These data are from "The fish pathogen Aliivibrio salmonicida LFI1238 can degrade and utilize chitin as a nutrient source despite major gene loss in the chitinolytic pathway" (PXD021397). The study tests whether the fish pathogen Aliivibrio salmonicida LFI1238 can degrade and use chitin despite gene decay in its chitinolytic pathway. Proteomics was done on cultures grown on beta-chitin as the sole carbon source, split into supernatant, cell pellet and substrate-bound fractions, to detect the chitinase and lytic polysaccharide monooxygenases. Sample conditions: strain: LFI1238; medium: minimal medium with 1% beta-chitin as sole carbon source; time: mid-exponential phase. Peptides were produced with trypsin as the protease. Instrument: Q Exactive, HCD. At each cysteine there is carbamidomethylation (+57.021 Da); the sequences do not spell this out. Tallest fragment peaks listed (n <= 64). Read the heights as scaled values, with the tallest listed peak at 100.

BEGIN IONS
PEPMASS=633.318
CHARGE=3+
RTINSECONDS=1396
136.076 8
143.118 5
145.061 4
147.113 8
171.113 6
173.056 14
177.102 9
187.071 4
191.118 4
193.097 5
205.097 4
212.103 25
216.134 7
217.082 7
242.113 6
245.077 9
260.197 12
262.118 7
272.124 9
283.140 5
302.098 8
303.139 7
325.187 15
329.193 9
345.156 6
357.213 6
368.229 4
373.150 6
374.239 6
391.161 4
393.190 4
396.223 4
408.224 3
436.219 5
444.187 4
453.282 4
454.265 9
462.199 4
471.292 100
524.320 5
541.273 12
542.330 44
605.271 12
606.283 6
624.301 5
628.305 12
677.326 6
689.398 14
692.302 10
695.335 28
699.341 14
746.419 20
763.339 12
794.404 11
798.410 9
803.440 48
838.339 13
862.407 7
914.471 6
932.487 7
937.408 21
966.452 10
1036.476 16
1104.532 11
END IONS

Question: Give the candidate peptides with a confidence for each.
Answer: SKGYSTAVGDEGGFAPNLK
Confidence: 99%
Close rivals: none

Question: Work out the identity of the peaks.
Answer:
136.076 → immonium Y
143.118 → int. AV-CO
145.061 → int. GD-CO
147.113 → y1+
171.113 → int. AV
173.056 → int. GD
177.102 → int. GF-CO
187.071 → int. EG
205.097 → int. GF
212.103 → int. PN
216.134 → b2+
217.082 → int. DE-CO
245.077 → int. DE
260.197 → y2+
262.118 → int. GGF
272.124 → int. VGD
283.140 → int. APN
302.098 → int. GDE
325.187 → int. PNL
357.213 → y3-NH3+
374.239 → y3+
391.161 → int. EGGF
396.223 → int. APNL
408.224 → a4+
436.219 → b4+
453.282 → y4-H2O+
454.265 → y4-NH3+
471.292 → y4+
542.330 → y5+
605.271 → b13++
606.283 → b6-H2O+
624.301 → b6+
677.326 → b7-H2O+
689.398 → y6+
695.335 → b7+
746.419 → y7+
794.404 → b8+
803.440 → y8+
914.471 → y9-H2O+
932.487 → y9+
966.452 → b10+
1104.532 → y11+
Further peaks fit a co-eluting peptide: KGEM(ox)NFDVVVASPDAM(ox)R, 3+, precursor 633.30. Ions: y3+ 393.190, b4+ 462.199, y6+ 692.302, y7+ 763.339, b7+ 838.339, y8+ 862.407, b8+ 937.408, b9+ 1036.476